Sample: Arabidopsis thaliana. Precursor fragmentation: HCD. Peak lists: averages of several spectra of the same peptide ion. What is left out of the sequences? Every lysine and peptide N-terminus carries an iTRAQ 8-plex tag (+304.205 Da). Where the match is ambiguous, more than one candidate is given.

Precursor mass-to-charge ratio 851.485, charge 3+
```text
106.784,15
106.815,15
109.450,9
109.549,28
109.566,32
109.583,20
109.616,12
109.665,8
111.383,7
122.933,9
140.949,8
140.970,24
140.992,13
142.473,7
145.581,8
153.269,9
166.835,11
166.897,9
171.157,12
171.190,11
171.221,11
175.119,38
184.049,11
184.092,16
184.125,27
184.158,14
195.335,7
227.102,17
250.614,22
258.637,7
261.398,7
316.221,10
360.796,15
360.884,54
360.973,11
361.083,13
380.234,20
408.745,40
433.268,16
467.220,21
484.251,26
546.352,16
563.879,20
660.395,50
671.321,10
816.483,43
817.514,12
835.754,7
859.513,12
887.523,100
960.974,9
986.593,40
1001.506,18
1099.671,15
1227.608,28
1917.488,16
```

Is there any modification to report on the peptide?
No, none.

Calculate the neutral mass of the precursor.
(m/z − 1.00728) × 3 = 2551.433 Da.

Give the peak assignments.
- 175.119: y1 +R
- 484.251: y4 +PPD
- 1001.506: y9
- 1227.608: y11 +PE
- 433.268: b2 +GA
- 546.352: b3 +L
- 660.395: b4 +N
- 816.483: b6 +VG
- 887.523: b7 +A
- 986.593: b8 +V
- 1099.671: b9 +L
- 467.220: y4-NH3

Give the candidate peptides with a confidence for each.
GALNVGAVLILPEGFELAPPDR
Posterior probability: 0.99

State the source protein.
Cytochrome f (petA, P56771), residues 102 to 123.